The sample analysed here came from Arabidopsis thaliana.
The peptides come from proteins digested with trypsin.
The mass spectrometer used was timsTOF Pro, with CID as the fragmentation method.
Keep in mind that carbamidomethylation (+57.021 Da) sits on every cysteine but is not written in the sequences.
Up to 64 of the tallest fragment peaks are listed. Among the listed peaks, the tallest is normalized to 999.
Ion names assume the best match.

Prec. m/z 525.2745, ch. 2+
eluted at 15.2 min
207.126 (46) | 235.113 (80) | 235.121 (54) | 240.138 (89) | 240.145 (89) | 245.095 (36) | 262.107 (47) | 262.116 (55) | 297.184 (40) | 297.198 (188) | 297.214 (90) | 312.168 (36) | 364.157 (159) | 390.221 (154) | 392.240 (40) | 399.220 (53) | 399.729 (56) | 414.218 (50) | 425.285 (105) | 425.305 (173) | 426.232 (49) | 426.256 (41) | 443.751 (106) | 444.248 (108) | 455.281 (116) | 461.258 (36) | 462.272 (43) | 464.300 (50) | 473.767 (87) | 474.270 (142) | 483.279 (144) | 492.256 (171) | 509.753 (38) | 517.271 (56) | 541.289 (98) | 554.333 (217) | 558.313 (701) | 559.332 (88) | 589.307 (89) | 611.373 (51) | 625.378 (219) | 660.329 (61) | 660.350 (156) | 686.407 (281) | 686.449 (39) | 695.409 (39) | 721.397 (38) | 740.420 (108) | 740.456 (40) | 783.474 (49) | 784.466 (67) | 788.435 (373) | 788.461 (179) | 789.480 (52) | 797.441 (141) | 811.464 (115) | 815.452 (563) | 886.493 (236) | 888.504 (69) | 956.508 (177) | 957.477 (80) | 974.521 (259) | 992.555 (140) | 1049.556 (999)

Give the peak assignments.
{"390.221": "y3 +KWG", "461.258": "y4 +A", "558.313": "y5 +P", "686.407": "y6 +K", "815.452": "y7 +E", "886.493": "y8 +A", "443.751": "y8^2", "235.113": "b2 +YA", "364.157": "b3 +E", "492.256": "b4 +K", "589.307": "b5 +P", "660.350": "b6 +A", "788.435": "b7 +K", "974.521": "b8 +W", "541.289": "y5-NH3", "797.441": "y7-H2O", "399.220": "y7-H2O^2", "956.508": "b8-H2O", "1049.556": "p", "297.198": "int. KPA", "483.279": "int. PAKW", "444.248": "y8^2+i"}

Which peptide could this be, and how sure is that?
YAEKPAKWG
Confidence: confident

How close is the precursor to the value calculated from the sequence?
m/z (calc) = 525.2744; error = +0.3 ppm.

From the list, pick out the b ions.
b2, b3, b4, b5, b6, b7 and b8.

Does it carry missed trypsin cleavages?
1, namely after K7.

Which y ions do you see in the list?
y3, y4, y5, y6, y7 and y8.